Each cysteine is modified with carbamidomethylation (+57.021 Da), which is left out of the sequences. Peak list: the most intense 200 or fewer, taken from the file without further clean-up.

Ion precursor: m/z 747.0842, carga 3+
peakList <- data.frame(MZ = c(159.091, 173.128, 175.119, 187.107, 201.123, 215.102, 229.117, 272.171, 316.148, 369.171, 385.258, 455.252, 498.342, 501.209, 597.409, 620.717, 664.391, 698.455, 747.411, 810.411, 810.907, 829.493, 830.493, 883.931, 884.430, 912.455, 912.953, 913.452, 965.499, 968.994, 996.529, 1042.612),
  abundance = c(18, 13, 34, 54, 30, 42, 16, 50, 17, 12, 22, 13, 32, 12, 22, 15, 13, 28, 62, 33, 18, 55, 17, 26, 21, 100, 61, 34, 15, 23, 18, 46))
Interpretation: DVTPLSLGLETAGGVMTVLIPR
Estimated probability: 0.90
PTMs: none; Theoretical neutral mass: 2238.2294 Da; Explained intensity: 48%; Bonds covered: 10 of 21; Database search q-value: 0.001; Specificity: one end was not made by the enzyme; Residues the ladder does not order: D1-V2, P4-A12, G13-V15
Matched peaks:
175.119: y1+
272.171: y2+
385.258: y3+
498.342: y4+
597.409: y5+
698.455: y6+
829.493: y7+
1042.612: y10+
215.102: b2+
316.148: b3+
187.107: a2+
173.128: int. VT-CO
201.123: int. VT
830.493: y7+ iso1

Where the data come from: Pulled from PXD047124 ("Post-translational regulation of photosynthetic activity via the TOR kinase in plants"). Derived from Nicotiana benthamiana. The sample: material: leaf; treatment: biotin labelling; time: 2 h; extract: streptavidin enrichment of biotinylated proteins. Digested with trypsin. Spectra were recorded on Q Exactive using HCD fragmentation.